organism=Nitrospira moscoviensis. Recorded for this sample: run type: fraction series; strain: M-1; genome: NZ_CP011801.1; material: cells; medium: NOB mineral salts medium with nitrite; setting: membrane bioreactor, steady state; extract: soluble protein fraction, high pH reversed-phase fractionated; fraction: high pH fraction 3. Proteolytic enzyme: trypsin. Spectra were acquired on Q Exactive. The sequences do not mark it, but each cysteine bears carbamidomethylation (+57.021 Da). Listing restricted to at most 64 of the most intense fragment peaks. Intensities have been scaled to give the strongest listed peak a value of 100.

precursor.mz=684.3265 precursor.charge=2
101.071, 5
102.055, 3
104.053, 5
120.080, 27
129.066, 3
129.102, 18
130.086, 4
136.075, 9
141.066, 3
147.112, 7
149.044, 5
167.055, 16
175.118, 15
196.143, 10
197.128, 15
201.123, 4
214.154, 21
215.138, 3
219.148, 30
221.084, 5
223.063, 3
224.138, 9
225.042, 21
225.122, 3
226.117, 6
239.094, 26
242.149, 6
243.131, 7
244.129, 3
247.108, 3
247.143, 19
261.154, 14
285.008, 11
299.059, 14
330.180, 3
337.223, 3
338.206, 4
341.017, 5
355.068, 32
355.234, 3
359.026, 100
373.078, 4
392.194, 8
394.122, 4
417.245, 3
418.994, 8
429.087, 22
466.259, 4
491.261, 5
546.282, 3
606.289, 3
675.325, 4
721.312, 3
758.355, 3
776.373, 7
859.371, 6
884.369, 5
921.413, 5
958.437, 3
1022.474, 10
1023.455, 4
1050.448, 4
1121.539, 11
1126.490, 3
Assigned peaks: 214.15 [a2] | 129.10 [y1-H2O] | 261.15 [y2] | 224.14 [b2-H2O] | 136.08 [Y immonium] | 392.19 [y3] | 147.11 [y1] | 242.15 [b2] | 859.37 [b7-H2O] | 884.37 [y7] | 104.05 [M immonium] | 491.26 [y4] | 101.07 [a1] | 130.09 [y1-NH3] | 394.12 [int(YDD)] | 675.33 [parent-H2O^2] | 466.26 [b4-H2O] | 338.21 [b3-NH3] | 721.31 [y6] | 958.44 [b8-H2O] | 337.22 [b3-H2O] | 102.06 [E immonium] | 225.12 [b2-NH3] | 606.29 [y5] | 355.23 [b3] | 244.13 [y2-NH3]
Peptide call: QLLEYDDVMNK
Confidence in the match: near certain, 99%
Theoretical neutral mass: 1366.6439 Da | Precursor mass error: -4.0 ppm | Share of listed intensity explained: 25% | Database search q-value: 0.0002 | Species: Nitrospira moscoviensis | Precursor neutral mass: 1366.638 Da